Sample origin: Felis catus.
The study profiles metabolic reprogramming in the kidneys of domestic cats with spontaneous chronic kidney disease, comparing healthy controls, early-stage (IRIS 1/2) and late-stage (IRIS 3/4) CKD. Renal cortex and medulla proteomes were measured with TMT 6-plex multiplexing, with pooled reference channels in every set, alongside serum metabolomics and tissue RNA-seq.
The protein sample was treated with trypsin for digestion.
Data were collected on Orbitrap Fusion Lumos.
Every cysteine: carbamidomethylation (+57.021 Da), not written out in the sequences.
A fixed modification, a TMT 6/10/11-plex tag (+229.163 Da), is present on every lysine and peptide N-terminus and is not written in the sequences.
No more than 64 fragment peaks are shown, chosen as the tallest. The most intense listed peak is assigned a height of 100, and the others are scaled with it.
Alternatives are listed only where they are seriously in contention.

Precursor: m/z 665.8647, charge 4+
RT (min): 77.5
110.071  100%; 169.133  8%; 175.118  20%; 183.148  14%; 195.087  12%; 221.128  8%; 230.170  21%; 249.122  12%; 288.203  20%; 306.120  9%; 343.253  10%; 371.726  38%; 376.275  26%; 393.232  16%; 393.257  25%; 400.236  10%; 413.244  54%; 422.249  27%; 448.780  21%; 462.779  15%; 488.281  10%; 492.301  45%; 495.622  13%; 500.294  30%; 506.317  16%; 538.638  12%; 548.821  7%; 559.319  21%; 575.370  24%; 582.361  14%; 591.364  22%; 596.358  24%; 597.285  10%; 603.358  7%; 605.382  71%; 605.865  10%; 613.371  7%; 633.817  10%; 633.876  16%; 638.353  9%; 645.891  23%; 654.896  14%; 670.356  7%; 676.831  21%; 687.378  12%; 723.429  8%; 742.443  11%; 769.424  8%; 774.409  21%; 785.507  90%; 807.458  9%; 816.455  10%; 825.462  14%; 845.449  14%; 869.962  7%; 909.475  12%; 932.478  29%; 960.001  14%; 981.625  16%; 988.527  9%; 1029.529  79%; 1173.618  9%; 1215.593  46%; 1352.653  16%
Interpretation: YVIHTVGPIVHGEPSASQAAELR, firm
PTMs: only the fixed ones
Explained intensity: 65%
Source protein: Macro domain-containing protein (MACROD1, A0ABI8AKX7)
Residues: 224-246
Interpreted peaks:
m/z 110.071: Imm-H
m/z 1029.529: y10+
m/z 605.382: b3+
m/z 413.244: b5-H2O++
m/z 1215.593: y12+
m/z 492.301: b2+
m/z 371.726: b4++
m/z 500.294: b7++
m/z 932.478: y9+
m/z 422.249: b5++
m/z 596.358: b9-H2O++
m/z 645.891: b10-H2O++
m/z 559.319: y5+
m/z 676.831: y13++
m/z 774.409: y7+
m/z 230.170: intact tag
m/z 288.203: y2+
m/z 175.118: y1+
m/z 393.232: b1+
m/z 1352.653: y13+
m/z 462.779: b6-H2O++
m/z 960.001: y19++
m/z 654.896: b10++
m/z 845.449: y8+
m/z 195.087: internal-HG
m/z 687.378: y6+
m/z 909.475: y18++
m/z 742.443: b4+
m/z 488.281: y4+
m/z 816.455: b13++
m/z 807.458: b13-H2O++
m/z 723.429: b11++
m/z 548.821: b8++
m/z 670.356: y6-NH3+